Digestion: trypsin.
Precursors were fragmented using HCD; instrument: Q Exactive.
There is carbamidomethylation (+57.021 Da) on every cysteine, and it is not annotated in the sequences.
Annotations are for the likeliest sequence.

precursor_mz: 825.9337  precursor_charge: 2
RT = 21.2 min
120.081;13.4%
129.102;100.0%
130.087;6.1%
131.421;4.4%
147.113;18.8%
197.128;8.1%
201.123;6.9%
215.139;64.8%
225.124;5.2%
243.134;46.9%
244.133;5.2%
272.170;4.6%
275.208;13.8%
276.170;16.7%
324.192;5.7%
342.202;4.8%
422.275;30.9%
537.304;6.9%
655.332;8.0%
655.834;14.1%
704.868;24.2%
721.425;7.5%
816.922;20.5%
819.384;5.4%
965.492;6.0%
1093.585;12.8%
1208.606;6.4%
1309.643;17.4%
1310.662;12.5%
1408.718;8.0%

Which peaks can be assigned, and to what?
147.113: y1 +K, 275.208: y2 +K, 422.275: y3 +F, 537.304: y4 +D, 721.425: y6 +AL, 965.492: y8 +ED, 1093.585: y9 +K, 1208.606: y10 +D, 1309.643: y11 +T, 655.332: y11^2, 1408.718: y12 +V, 704.868: y12^2, 243.134: b2 +EI, 342.202: b3 +V, 129.102: y1-H2O, 130.087: y1-NH3, 225.124: b2-H2O, 324.192: b3-H2O, 215.139: a2, 816.922: p-H2O^2, 201.123: internal VT, 276.170: internal FK, 120.081: Imm-F

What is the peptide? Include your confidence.
EIVTDKEDALDFKK (prob. 99%)

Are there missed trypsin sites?
2 in total, after K6 and K13.

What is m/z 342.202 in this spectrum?
You are looking at b3 at m/z 342.202, which corresponds to the first 3 residues (EIV), charge 1+.